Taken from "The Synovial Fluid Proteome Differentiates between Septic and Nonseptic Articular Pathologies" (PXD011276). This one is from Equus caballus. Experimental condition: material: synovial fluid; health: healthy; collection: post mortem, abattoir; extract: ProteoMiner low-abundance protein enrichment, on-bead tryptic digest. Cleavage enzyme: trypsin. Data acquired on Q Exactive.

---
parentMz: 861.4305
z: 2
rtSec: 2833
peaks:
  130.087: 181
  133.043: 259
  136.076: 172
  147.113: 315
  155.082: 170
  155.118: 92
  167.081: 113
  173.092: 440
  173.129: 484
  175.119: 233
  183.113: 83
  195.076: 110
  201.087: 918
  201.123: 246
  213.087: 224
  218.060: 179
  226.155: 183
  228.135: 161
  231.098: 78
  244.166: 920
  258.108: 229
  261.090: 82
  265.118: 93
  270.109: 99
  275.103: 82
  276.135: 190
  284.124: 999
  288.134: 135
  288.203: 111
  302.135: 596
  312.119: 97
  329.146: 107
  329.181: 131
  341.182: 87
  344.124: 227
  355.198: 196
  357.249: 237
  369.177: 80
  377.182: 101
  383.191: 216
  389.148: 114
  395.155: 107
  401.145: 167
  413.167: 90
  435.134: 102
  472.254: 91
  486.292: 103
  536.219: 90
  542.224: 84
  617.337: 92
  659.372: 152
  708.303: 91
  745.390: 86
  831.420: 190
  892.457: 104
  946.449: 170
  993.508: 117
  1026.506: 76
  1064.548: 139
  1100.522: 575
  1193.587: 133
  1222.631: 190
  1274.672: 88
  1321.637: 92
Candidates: {"AETVQEATFQMELPK": "probable, 90%"}
Monoisotopic mass: 1720.8342 Da | Bonds covered: 13 of 14 | Source protein: Inter-alpha-trypsin inhibitor heavy chain 4 (ITIH4, A0A3Q2H3F6) | Protein's organism: Equus caballus | Precursor neutral mass: 1720.846 Da | Order taken from the database: A1-E2
Identified fragments: 147.113: y1, 244.166: y2, 357.249: y3, 486.292: y4, 617.337: y5, 745.390: y6, 892.457: y7, 993.508: y8, 1064.548: y9, 1193.587: y10, 1321.637: y11, 201.087: b2, 302.135: b3, 130.087: y1-NH3, 226.155: y2-H2O, 284.124: b3-H2O, 383.191: b4-H2O, 173.092: a2, 173.129: int. TV-CO, 183.113: int. TV-H2O, 201.123: int. TV, 213.087: int. ET-H2O, 228.135: int. VQ, 231.098: int. ET, 258.108: int. QE, 261.090: int. ME, 276.135: int. FQ, 329.146: int. QEA, 329.181: int. TVQ, 377.182: int. TFQ, 389.148: int. QME, 536.219: int. FQME
Likely co-fragmented peptide: EYC(cam)GIPGDGDEELLR (2+, m/z 861.89): 175.119: y1, 288.203: y2, 659.372: y5, 831.420: y7, 946.449: y8, 1100.522: y10